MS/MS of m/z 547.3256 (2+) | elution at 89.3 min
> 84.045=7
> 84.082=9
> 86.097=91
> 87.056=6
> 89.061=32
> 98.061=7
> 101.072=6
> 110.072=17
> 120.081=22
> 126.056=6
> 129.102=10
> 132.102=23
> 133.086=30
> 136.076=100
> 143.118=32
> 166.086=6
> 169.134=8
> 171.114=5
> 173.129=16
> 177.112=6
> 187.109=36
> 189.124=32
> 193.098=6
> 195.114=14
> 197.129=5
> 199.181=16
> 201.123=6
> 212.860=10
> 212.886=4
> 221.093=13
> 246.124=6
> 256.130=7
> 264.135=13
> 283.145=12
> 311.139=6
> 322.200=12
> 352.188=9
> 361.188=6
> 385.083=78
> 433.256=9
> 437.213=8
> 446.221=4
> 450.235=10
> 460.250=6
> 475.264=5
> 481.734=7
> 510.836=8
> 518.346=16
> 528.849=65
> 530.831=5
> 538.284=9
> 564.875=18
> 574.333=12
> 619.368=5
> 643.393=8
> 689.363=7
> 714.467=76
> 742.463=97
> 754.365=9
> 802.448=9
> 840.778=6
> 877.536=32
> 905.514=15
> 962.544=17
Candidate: RYILPVYGI
Confidence: high, 98%
Backbone bonds with an ion: 5 of 8; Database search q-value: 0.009; Protein's organism: Homo sapiens; Residues whose order the peaks leave open: R1-I3, L4-P5
Annotation:
- 132.102: y1
- 189.124: y2
- 352.188: y3
- 433.256: b3
- 643.393: b5
- 322.200: b5(2+)
- 742.463: b6
- 962.544: b8
- 171.114: y2-H2O
- 714.467: a6
- 86.097: immonium L/I
- 136.076: immonium Y

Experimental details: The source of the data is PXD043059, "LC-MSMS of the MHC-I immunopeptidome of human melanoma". The sample derives from Homo sapiens. Sample conditions: extract: MHC class I immunoprecipitated peptides. No digest: the peptides were measured without adding a protease. Tandem mass spectra were obtained on orbitrap.